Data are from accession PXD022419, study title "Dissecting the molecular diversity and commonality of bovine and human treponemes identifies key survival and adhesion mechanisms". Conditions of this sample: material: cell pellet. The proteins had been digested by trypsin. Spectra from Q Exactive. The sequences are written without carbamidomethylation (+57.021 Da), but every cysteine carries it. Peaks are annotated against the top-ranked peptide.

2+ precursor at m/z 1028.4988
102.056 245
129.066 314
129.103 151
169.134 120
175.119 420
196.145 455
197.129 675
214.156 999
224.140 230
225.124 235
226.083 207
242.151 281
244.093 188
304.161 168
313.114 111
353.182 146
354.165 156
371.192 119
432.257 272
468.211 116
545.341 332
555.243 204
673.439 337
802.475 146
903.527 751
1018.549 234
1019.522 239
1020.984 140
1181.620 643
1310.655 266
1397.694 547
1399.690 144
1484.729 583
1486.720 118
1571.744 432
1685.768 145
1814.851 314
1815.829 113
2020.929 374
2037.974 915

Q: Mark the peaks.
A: 175.119 -> y1 +R | 304.161 -> y2 +E | 432.257 -> y3 +K | 545.341 -> y4 +L | 673.439 -> y5 +K | 802.475 -> y6 +E | 903.527 -> y7 +T | 1018.549 -> y8 +D | 1181.620 -> y9 +Y | 1310.655 -> y10 +E | 1397.694 -> y11 +S | 1484.729 -> y12 +S | 1571.744 -> y13 +S | 1814.851 -> y15 +EN | 242.151 -> b2 +QI | 371.192 -> b3 +E | 224.140 -> b2-H2O | 225.124 -> b2-NH3 | 353.182 -> b3-H2O | 354.165 -> b3-NH3 | 468.211 -> b4-NH3 | 555.243 -> b5-NH3 | 214.156 -> a2 | 226.083 -> int EN-H2O | 244.093 -> int EN | 102.056 -> Imm-E

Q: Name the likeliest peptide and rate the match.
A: QIENSSSEYDTEKLKER
Confidence: 99%

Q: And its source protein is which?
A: Chaperonin GroEL (groEL, A0AA87TFM2, Treponema medium), residues 351 to 367.